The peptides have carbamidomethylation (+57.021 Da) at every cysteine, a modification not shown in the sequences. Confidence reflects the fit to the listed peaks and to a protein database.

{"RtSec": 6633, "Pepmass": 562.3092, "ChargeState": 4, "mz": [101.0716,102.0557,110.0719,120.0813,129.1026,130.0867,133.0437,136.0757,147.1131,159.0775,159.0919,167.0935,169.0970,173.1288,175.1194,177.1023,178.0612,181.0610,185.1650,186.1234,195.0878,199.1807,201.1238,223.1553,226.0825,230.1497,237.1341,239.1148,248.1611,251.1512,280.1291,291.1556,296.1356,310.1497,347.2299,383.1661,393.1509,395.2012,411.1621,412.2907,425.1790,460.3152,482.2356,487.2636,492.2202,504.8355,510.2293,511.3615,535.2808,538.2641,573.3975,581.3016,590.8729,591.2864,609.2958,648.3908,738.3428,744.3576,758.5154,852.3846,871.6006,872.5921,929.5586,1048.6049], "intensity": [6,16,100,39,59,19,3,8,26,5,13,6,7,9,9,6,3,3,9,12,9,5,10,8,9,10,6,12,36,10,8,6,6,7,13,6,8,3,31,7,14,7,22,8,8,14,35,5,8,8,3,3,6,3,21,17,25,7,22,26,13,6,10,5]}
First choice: DGTHVVENVDATHIGKLIVTK
ID confidence: near certain
PTMs: none | Formula: C98H164N28O32 | Intensity explained: 76% | Bond coverage: 15 of 20 | Species: Homo sapiens | Measured neutral mass: 2245.208 Da | Residues the ladder does not order: D1-H4, A11-T12, G15-K16
Peak annotations: 102.06 [Imm-E], 110.07 [Imm-H], 129.10 [y1-H2O], 130.09 [y1-NH3], 147.11 [y1], 159.08 [internal-GT], 173.13 [internal-VT-CO], 186.12 [internal-GK], 201.12 [internal-VT], 223.16 [internal-HI-CO], 230.15 [y2-H2O], 237.13 [internal-HV], 239.11 [internal-TH], 248.16 [y2], 251.15 [internal-HI], 296.14 [internal-GTH], 310.15 [internal-ATH], 347.23 [y3], 383.17 [a4], 393.15 [b4-H2O], 411.16 [b4], 412.29 [internal-IGKL], 425.18 [internal-DATH], 460.32 [y4], 482.24 [a5], 492.22 [b5-H2O], 504.84 [y9^2], 510.23 [b5], 573.40 [y5], 581.30 [a6], 590.87 [y11^2], 591.29 [b6-H2O], 609.30 [b6], 648.39 [y12^2], 738.34 [b7], 758.52 [y7], 852.38 [b8], 871.60 [y8]

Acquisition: The sample under study is from Homo sapiens. Recorded for this sample: material: peripheral blood mononuclear cells; treatment: untreated control; extract: cytoplasmic proteins; method: LC-MS/MS, Q Exactive. Protein digestion was performed with trypsin. Precursor fragmentation: HCD.